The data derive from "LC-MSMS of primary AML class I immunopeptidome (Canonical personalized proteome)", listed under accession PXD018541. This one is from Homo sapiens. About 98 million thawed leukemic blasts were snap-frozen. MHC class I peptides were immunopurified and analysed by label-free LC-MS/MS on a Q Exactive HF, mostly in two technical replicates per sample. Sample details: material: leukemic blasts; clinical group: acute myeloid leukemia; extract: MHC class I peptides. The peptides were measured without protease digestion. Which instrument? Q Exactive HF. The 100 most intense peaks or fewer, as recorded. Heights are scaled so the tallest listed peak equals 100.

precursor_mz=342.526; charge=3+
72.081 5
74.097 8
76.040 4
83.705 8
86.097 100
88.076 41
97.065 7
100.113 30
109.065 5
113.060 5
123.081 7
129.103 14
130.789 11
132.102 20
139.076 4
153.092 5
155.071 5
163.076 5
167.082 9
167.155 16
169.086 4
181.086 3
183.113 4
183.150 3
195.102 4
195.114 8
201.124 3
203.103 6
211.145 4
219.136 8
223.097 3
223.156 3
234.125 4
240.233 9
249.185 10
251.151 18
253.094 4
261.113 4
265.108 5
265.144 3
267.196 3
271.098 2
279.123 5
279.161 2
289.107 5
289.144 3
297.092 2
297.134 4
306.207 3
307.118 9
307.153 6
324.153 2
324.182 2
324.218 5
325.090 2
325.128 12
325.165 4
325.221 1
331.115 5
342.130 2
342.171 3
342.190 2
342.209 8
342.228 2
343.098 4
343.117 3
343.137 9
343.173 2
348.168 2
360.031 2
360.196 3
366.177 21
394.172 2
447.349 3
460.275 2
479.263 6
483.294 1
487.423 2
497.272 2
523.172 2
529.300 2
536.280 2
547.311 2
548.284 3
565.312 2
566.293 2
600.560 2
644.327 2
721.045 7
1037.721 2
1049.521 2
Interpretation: LHDLSKAEL
Est. probability: 0.99
Competing matches: n/a
Modified residues: none
Elemental formula: C45H76N12O15
Cleavages seen: 5 of 8
Protein match: RE1-silencing transcription factor (REST, Q13127)
Residues: 33-41
Precursor neutral mass: 1024.556 Da
Annotated peaks: 132.102: y1; 460.275: y4; 547.311: y5; 251.151: b2; 366.177: b3; 479.263: b4; 566.293: b5; 529.300: y5-H2O; 348.168: b3-H2O; 548.284: b5-H2O; 223.156: a2; 86.097: imm(L/I)